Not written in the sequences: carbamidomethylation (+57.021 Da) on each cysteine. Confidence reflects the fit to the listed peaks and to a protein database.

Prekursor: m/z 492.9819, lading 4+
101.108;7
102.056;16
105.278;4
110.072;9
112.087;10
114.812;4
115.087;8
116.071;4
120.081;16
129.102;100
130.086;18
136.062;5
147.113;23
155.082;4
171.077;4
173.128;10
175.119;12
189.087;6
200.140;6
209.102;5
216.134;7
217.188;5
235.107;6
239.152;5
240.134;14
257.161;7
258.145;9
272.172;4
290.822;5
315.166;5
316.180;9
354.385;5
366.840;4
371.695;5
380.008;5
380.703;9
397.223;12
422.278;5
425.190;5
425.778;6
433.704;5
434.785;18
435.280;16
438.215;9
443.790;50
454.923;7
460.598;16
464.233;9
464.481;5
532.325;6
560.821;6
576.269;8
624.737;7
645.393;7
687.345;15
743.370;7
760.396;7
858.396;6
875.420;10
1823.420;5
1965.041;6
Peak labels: none made
Peptide call: none found

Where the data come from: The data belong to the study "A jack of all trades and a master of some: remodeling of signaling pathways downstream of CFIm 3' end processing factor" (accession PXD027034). The biological source of the sample is Homo sapiens. MS/MS acquired on Q Exactive HF.